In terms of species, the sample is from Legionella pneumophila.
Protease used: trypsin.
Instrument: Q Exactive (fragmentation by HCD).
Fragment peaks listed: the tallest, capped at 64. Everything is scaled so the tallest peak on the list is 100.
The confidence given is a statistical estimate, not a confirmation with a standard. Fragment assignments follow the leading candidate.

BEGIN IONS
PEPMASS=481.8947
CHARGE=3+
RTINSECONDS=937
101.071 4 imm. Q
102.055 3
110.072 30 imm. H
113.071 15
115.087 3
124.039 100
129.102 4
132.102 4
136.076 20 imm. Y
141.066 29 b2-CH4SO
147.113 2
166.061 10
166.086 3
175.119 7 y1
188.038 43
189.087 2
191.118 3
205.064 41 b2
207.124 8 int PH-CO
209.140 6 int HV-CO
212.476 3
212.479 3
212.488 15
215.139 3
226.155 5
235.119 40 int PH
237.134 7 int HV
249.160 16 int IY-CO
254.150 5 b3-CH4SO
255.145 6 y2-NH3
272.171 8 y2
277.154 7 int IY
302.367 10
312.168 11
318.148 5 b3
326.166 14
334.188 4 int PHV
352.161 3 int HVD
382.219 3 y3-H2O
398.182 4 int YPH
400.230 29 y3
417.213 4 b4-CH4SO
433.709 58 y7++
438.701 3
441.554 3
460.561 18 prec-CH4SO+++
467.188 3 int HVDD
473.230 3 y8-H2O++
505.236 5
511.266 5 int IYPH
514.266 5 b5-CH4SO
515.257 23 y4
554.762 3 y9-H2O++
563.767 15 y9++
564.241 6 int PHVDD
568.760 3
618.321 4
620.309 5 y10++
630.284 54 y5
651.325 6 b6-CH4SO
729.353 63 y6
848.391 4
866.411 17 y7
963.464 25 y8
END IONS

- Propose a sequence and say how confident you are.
  1. GM(ox)IYPHVDDQPR [almost certain]

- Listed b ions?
  b2 and b3.